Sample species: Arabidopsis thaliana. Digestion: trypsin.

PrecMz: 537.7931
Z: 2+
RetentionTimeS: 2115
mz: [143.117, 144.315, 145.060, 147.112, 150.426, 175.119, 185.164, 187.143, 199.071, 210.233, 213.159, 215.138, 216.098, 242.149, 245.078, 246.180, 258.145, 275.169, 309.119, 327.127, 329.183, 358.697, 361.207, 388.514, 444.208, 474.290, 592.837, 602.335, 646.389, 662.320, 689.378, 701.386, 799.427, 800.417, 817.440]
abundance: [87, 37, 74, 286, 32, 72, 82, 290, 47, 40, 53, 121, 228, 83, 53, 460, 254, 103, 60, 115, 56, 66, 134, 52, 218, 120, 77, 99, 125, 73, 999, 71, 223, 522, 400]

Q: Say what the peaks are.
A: y1+ +K = 147.112, y2+ +V = 246.180, y3+ +D = 361.207, y4+ +I = 474.290, y6+ +SQ = 689.378, y7+ +Q = 817.440, b2+ +SG = 145.060, b3+ +L = 258.145, y7-H2O+ = 799.427, y7-NH3+ = 800.417, internal-QS = 216.098, internal-LQ = 242.149, internal-LQS = 329.183, internal-SQID = 444.208

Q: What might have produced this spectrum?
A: SGLQSQIDVK
Assignment confidence: 99%

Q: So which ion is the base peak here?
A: Peak m/z 689.378 -> y6+: the last 6 residues (SQIDVK), charge 1+.

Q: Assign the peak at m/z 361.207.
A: The annotation at m/z 361.207 is y3+, which stands for the last 3 residues (DVK), charge 1+.

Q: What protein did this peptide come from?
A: Uncharacterized protein (At3g45630, A0A654FD35), residues 521 to 530 (shared; other genes: 1).